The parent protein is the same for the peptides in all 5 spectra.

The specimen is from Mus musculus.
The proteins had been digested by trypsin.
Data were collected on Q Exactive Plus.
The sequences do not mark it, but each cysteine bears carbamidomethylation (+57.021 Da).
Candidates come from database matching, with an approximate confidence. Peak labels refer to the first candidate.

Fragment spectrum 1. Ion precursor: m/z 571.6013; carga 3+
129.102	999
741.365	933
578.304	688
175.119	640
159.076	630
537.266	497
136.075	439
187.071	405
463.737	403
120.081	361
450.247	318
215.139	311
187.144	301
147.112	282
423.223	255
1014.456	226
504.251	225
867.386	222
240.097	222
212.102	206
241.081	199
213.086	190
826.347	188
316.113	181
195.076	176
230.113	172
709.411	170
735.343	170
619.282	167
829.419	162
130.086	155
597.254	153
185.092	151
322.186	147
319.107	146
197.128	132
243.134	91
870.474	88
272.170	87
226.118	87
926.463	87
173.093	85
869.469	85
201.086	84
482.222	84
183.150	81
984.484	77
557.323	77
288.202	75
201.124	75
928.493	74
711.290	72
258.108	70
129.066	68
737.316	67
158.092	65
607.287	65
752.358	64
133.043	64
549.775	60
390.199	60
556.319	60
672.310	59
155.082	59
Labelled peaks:
- y1, 175.119
- y2, 322.186
- y3, 450.247
- y4, 578.304
- y5, 741.365
- y6, 869.469
- y7, 984.484
- y8^2+, 549.775
- y9^2+, 607.287
- b2, 258.108
- y1-NH3, 158.092
- b2-H2O, 240.097
- b2-NH3, 241.081
- b4-H2O, 482.222
- b5-H2O, 597.254
- b6-H2O, 711.290
- a2, 230.113
- Imm-F, 120.081
- Imm-Y, 136.075
- y6 M+1, 870.474
Top hit: QELEDNDKYQQFR
ID confidence: 99%

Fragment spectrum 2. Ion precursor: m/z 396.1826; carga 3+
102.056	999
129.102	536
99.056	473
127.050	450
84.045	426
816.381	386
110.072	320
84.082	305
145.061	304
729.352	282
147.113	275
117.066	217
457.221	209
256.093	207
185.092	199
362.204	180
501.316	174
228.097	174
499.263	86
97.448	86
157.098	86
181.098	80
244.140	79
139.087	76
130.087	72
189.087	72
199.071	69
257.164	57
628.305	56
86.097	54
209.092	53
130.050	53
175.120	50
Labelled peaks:
- y1, 147.113
- y3, 362.204
- y4, 499.263
- y5, 628.305
- y6, 729.352
- y7, 816.381
- y8^2+, 457.221
- b2, 145.061
- y1-H2O, 129.102
- y1-NH3, 130.087
- b2-H2O, 127.050
- b3-H2O, 256.093
- a2, 117.066
- int PS-CO, 157.098
- int PS, 185.092
- int ST, 189.087
- Imm-E-H2O, 84.045
- Imm-K-NH3, 84.082
- Imm-E, 102.056
- Imm-H, 110.072
Top hit: GSEPSTEHSQK
ID confidence: 99%

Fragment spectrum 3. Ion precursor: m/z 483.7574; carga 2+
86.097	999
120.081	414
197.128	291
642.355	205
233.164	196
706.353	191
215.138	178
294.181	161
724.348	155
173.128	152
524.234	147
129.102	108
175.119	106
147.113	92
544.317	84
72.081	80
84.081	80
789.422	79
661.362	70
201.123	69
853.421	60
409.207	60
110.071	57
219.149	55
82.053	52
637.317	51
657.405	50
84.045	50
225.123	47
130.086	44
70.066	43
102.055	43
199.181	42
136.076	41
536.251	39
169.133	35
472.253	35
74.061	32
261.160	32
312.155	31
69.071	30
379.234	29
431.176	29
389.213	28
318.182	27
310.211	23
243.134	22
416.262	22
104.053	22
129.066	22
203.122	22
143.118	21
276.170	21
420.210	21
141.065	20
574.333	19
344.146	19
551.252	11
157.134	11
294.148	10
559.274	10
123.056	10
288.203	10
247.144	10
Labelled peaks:
- y1, 175.119
- y3, 389.213
- y4, 536.251
- y6, 706.353
- y7, 853.421
- b2, 261.160
- b3, 318.182
- y4-CH4SO, 472.253
- y6-CH4SO, 642.355
- y7-CH4SO, 789.422
- a2, 233.164
- Imm-V, 72.081
- Imm-L/I, 86.097
- Imm-M, 104.053
- Imm-F, 120.081
Top hit: IFGLM[+15.9949]VDR
ID confidence: 99%

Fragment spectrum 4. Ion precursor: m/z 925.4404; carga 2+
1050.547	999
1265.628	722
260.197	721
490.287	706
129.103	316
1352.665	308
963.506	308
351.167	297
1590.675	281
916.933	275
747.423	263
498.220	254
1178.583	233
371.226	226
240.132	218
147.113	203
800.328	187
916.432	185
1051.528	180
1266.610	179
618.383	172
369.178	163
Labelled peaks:
- y1, 147.113
- y2, 260.197
- y4, 490.287
- y5, 618.383
- y6, 747.423
- y8, 963.506
- y9, 1050.547
- y10, 1178.583
- y11, 1265.628
- y12, 1352.665
- b2, 240.132
- b3, 369.178
- b4, 498.220
- b7, 800.328
- b14, 1590.675
- y1-H2O, 129.103
- y3-H2O, 371.226
- b3-H2O, 351.167
- precursor-H2O^2+, 916.432
- precursor-NH3^2+, 916.933
Top hit: [-17.0265]-QKEESSQSSEEKTELK
ID confidence: 99%

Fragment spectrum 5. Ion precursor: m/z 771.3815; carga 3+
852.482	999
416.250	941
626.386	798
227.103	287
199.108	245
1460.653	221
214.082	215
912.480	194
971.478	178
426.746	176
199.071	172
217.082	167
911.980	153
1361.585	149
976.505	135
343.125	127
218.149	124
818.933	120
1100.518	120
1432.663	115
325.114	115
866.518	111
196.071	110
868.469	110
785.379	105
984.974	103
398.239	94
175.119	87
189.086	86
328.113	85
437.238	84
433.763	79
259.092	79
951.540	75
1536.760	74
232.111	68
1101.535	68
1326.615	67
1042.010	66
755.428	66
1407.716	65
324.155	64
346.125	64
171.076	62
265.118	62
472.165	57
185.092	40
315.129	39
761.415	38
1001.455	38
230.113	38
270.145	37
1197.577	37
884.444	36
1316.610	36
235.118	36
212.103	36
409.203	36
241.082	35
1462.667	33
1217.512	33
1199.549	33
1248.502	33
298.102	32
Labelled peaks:
- y2, 218.149
- y4, 416.250
- y6, 626.386
- y7, 755.428
- y8, 852.482
- y8^2+, 426.746
- y9, 951.540
- y14^2+, 761.415
- y15^2+, 818.933
- y16^2+, 868.469
- y17^2+, 911.980
- y18^2+, 976.505
- b12, 1248.502
- b13, 1361.585
- b14, 1460.653
- y4-H2O, 398.239
- b3-H2O, 214.082
- b4-H2O, 343.125
- b5-H2O, 472.165
- a14, 1432.663
- int SE-CO, 189.086
- int SE-H2O, 199.071
- int PT, 199.108
- int SE, 217.082
- int PE, 227.103
- int EE-H2O, 241.082
- int EE, 259.092
- int PTA, 270.145
- int PEP, 324.155
- int SEE-H2O, 328.113
- int SEE, 346.125
- int PEPL, 437.238
- y17^2+ M+1, 912.480
Top hit: GSSEESVDEDRGLVPEPLPTAK
ID confidence: 99%

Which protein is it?
Ankyrin-2 (Ank2, Q8C8R3).